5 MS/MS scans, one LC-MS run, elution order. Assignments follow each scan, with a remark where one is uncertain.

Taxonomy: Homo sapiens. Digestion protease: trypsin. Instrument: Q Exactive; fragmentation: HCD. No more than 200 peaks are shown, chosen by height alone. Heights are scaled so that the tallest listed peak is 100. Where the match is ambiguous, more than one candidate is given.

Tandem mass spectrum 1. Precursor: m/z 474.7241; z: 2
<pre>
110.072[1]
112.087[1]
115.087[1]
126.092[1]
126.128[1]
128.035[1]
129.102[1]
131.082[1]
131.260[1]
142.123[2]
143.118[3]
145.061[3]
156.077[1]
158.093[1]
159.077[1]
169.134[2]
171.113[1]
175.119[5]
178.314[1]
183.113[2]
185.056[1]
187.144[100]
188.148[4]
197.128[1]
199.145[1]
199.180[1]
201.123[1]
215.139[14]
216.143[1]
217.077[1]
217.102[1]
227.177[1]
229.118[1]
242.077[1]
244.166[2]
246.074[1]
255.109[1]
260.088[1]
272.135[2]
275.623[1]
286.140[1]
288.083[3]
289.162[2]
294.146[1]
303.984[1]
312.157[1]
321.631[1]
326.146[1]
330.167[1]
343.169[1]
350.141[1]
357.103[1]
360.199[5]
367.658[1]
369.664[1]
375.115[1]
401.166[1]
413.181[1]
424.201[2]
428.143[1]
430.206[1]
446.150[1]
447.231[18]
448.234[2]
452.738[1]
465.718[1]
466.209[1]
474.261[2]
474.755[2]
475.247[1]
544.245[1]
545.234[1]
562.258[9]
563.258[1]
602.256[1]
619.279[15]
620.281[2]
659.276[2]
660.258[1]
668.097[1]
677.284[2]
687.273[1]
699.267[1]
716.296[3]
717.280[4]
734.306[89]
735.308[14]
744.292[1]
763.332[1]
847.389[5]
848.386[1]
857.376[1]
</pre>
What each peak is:
175.12  y1
289.16  y2
360.20  y3
447.23  y4
619.28  y5
734.31  y6
367.66  y6++
847.39  y7
424.20  y7++
215.14  b2
330.17  b3
158.09  y1-NH3
272.14  y2-NH3
343.17  y3-NH3
430.21  y4-NH3
602.26  y5-NH3
716.30  y6-H2O
717.28  y6-NH3
197.13  b2-H2O
312.16  b3-H2O
187.14  a2
465.72  prec-H2O++
466.21  prec-NH3++
131.08  internal-SA-CO
159.08  internal-SA
201.12  internal-LD-CO
229.12  internal-LD
242.08  internal-D[Carbamidomethyl]S-H2O
260.09  internal-D[Carbamidomethyl]S
288.08  internal-DD[Carbamidomethyl]
357.10  internal-DD[Carbamidomethyl]S-H2O
375.12  internal-DD[Carbamidomethyl]S
401.17  internal-LDD[Carbamidomethyl]
446.15  internal-DD[Carbamidomethyl]SA
112.09  R-NH3 immonium
188.15  a2 isotope
216.14  b2 isotope
448.23  y4 isotope
620.28  y5 isotope
735.31  y6 isotope
848.39  y7 isotope
Candidate: TLDD[Carbamidomethyl]SANR, probability 70%
Precursor neutral mass: 947.434 Da

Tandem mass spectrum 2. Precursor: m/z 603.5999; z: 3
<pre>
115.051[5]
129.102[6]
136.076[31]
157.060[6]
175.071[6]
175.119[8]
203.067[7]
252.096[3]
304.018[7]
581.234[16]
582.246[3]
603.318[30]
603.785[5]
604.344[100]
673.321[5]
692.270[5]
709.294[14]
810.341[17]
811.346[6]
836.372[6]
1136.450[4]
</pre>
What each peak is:
175.12  y1
581.23  y4
709.29  y5
810.34  y6
203.07  b2
673.32  b6
836.37  b7
692.27  y5-NH3
175.07  a2
136.08  Y immonium
811.35  y6 isotope
Candidate: SDVNKEYYTQNM[Dioxidation]ER, probability 85%
Molecular formula: C74H113N21O30S
Protein match: Pre-mRNA-splicing factor RBM22 (RBM22, Q9NW64)
Location: 110-123
Organism: Homo sapiens
Precursor neutral mass: 1807.778 Da

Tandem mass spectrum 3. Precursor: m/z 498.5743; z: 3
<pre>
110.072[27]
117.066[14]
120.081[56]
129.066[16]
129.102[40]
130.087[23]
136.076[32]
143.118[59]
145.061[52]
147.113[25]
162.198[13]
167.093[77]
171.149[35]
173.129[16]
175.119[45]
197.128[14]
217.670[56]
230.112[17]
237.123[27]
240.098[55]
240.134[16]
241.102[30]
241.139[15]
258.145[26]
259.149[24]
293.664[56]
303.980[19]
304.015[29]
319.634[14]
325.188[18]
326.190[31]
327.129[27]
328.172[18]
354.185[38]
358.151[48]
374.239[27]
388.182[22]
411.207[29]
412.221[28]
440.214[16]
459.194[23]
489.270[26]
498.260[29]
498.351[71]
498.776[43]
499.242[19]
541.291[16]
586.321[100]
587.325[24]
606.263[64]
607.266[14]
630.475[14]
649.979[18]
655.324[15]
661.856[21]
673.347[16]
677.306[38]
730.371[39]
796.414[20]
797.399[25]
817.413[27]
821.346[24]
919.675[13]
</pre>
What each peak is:
147.11  y1
374.24  y3
489.27  y4
586.32  y5
293.66  y5++
673.35  y6
730.37  y7
817.41  y8
358.15  b2
459.19  b3
606.26  b4
677.31  b5
821.35  b7
129.10  y1-H2O
130.09  y1-NH3
328.17  y6-H2O++
167.09  a1
117.07  internal-SG-CO
145.06  internal-SG
327.13  internal-PDN
440.21  internal-PDNI
110.07  H immonium
120.08  F immonium
136.08  Y immonium
587.33  y5 isotope
607.27  b4 isotope
Candidate: H[Carbamidomethyl]YTFASGSPDNIK, probability 65%; or [Carbamidomethyl]-HYTFASGSPDNIK, probability 10%
The peaks do not settle the modification site.
Precursor neutral mass: 1492.701 Da

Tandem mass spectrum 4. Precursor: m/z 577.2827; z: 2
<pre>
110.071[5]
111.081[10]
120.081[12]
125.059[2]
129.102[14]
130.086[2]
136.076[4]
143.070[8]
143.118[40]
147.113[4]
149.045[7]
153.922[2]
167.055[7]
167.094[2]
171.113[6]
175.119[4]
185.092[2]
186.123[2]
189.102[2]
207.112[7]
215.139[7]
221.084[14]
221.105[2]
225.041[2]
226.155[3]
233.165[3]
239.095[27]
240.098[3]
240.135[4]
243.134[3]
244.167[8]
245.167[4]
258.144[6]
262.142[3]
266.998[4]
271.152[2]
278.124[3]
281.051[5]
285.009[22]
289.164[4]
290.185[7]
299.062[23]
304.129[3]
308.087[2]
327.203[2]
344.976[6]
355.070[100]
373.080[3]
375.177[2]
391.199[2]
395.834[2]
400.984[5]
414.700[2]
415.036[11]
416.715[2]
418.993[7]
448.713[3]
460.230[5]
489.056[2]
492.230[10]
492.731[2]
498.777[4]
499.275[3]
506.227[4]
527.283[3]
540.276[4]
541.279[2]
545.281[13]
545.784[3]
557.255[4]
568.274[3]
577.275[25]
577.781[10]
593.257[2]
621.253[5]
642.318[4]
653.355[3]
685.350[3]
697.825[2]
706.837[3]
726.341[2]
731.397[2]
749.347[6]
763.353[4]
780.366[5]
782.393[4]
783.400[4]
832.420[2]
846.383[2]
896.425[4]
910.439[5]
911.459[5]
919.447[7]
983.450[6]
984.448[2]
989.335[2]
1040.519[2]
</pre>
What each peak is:
147.11  y1
244.17  y2
391.20  y3
506.23  y4
621.25  y5
749.35  y6
375.18  y6++
896.43  y7
448.71  y7++
983.45  y8
492.23  y8++
171.11  b2
258.14  b3
763.35  b7
129.10  y1-H2O
130.09  y1-NH3
226.16  y2-H2O
327.20  y3-CH4SO
557.26  y5-CH4SO
685.35  y6-CH4SO
832.42  y7-CH4SO
416.72  y7-CH4SO++
919.45  y8-CH4SO
460.23  y8-CH4SO++
240.14  b3-H2O
143.12  a2
545.28  prec-CH4SO++
568.27  prec-H2O++
120.08  F immonium
492.73  y8++ isotope
545.78  prec-CH4SO++ isotope
984.45  y8 isotope
Candidate: GLSFKDDM[Oxidation]PK, probability 99%
Molecular formula: C50H80N12O17S
Protein match: Pre-mRNA-splicing factor RBM22 (RBM22, Q9NW64)
Location: 100-109
Organism: Homo sapiens
Precursor neutral mass: 1152.551 Da
Specificity: one end was not made by the enzyme

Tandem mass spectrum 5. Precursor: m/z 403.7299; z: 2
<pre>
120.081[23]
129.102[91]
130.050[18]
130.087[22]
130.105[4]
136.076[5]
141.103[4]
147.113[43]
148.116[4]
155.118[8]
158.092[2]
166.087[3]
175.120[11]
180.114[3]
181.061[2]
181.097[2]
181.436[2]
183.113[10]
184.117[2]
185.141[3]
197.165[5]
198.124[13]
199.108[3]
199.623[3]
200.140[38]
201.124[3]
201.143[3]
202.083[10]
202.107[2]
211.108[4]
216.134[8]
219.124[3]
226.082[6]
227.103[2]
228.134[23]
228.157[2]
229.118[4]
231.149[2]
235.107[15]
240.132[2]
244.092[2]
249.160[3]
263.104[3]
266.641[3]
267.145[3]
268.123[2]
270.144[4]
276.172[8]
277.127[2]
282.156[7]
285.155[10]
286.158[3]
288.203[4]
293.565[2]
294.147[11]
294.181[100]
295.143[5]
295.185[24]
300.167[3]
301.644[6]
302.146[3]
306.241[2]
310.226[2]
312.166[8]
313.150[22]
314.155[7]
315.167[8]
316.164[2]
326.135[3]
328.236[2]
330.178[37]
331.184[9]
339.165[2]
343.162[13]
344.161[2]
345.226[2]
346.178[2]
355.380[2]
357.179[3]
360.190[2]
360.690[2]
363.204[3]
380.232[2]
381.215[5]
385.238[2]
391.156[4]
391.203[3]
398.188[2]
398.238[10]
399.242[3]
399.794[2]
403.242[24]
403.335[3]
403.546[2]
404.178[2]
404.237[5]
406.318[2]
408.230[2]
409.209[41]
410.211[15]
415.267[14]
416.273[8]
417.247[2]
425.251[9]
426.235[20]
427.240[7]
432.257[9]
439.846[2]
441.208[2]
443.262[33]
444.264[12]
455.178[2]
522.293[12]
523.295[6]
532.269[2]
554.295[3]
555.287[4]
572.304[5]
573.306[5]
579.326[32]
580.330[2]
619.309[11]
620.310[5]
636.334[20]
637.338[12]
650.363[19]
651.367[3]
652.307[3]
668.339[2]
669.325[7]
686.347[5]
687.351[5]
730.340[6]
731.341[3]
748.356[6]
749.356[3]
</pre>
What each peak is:
147.11  y1
409.21  y3
522.29  y4
579.33  y5
636.33  y6
228.13  b3
285.16  b4
398.24  b5
129.10  y1-H2O
130.09  y1-NH3
391.20  y3-H2O
619.31  y6-NH3
267.15  b4-H2O
380.23  b5-H2O
200.14  a3
130.11  y1-H2O isotope
148.12  y1 isotope
201.14  a3 isotope
286.16  b4 isotope
399.24  b5 isotope
410.21  y3 isotope
523.30  y4 isotope
580.33  y5 isotope
620.31  y6-NH3 isotope
637.34  y6 isotope
Candidate: GLGGIM[Dioxidation]VK, probability 85%
Molecular formula: C34H63N9O11S
Protein match: Metastasis-associated protein MTA2 (MTA2, O94776)
Location: 552-559
Organism: Homo sapiens
Precursor neutral mass: 805.445 Da